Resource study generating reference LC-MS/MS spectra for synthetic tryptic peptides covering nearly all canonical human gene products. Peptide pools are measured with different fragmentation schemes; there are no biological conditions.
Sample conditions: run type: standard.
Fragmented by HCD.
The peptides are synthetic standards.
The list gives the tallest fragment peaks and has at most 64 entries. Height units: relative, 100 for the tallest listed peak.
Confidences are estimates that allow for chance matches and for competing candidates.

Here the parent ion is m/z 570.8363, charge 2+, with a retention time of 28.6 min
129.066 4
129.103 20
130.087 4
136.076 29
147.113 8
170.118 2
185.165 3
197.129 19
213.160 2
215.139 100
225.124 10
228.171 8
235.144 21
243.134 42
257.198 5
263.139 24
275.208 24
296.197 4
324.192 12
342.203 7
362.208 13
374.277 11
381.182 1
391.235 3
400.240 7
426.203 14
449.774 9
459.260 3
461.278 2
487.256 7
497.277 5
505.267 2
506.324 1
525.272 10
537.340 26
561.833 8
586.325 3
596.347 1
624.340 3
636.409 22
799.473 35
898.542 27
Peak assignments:
- 129.10: y1-18
- 130.09: y1-17
- 136.08: immonium Y
- 147.11: y1
- 185.17: int IV-28
- 213.16: int IV
- 215.14: a2
- 225.12: b2-18
- 228.17: int VK
- 235.14: int VY-28
- 243.13: b2
- 257.20: y2-18
- 263.14: int VY
- 275.21: y2
- 324.19: b3-18
- 342.20: b3
- 362.21: int VYV
- 374.28: y3
- 391.24: int YVK
- 400.24: y6^2
- 426.20: int YVY
- 449.77: y7^2
- 487.26: b4-18
- 505.27: b4
- 525.27: int VYVY
- 537.34: y4
- 561.83: p-18^2
- 586.33: b5-18
- 636.41: y5
- 799.47: y6
- 898.54: y7
Likeliest peptide: EIVYVYVKK, 0.99
Theoretical neutral mass: 1139.6590 Da
Precursor mass error: -0.9 ppm
Share of listed intensity explained: 92%
Bond coverage: 7 of 8
Neutral mass: 1139.658 Da
Order not shown by the fragments: E1-I2